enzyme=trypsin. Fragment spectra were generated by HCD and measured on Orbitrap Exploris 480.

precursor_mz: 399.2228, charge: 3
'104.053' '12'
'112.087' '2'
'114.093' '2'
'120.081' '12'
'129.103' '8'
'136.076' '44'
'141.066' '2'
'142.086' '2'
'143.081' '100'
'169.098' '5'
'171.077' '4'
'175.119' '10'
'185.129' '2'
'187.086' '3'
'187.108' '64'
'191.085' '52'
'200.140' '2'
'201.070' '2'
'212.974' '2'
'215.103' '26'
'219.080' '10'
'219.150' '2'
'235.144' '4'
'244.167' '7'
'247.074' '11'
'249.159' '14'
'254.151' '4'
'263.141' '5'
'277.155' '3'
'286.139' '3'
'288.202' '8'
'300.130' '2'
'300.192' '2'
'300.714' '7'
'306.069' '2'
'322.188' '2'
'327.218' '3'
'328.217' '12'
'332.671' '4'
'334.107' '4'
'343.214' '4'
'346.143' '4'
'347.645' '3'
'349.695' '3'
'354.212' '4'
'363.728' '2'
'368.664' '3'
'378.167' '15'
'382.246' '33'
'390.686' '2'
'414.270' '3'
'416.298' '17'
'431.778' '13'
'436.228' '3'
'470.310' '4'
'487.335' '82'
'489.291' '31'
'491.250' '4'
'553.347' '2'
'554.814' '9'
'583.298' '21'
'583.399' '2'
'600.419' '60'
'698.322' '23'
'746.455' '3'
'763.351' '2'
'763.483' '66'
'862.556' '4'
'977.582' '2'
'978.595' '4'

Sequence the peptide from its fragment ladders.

The precursor at m/z 399.2228, charge 3+, has a neutral mass of 1194.647 Da.

y series from the C-terminal end, starting value H2O + H+ (19.018):
y1 175.119: +156.101 = R
y2 288.202: +113.083 = L/I
y3 416.298: +128.096 = K
y4 487.335: +71.037 = A
y5 600.419: +113.084 = L/I
y6 763.483: +163.064 = Y
y7 862.556: +99.073 = V
y8 977.582: +115.026 = D
Last y ion to MH+: 218.07 = maybe A + M(+15.99), or M + S; order not shown

Starting from a proton (1.007), the b series reads from the N-terminus:
b2 219.080: +218.073 = maybe A + M(+15.99), or M + S; order not shown
b3 334.107: +115.027 = D

Putting the steps together: <gap 218.073>DVYLAKLR. This is not a full sequence. L = Leu or Ile.

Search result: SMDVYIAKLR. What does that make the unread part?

218.073: SM, 218.073 by calculation
The peptide's calculated mass is 1194.643 Da.

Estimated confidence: 0.99
Marked peaks:
| m/z | ion |
|---|---|
| 104.053 | immonium M |
| 112.087 | immonium R-17 |
| 136.076 | immonium Y |
| 175.119 | y1 |
| 185.129 | int(IA) |
| 187.108 | int(DV-28) |
| 191.085 | a2 |
| 200.140 | y3-17(2+) |
| 201.070 | b2-18 |
| 215.103 | int(DV) |
| 219.080 | b2 |
| 235.144 | int(VY-28) |
| 247.074 | int(MD) |
| 249.159 | int(YI-28) |
| 263.141 | int(VY) |
| 277.155 | int(YI) |
| 288.202 | y2 |
| 300.714 | y5(2+) |
| 334.107 | b3 |
| 346.143 | int(MDV) |
| 378.167 | int(DVY) |
| 382.246 | y6(2+) |
| 416.298 | y3 |
| 431.778 | y7(2+) |
| 470.310 | y4-17 |
| 487.335 | y4 |
| 489.291 | y8(2+) |
| 491.250 | int(DVYI) |
| 554.814 | y9(2+) |
| 583.399 | y5-17 |
| 600.419 | y5 |
| 746.455 | y6-17 |
| 763.483 | y6 |
| 862.556 | y7 |
| 977.582 | y8 |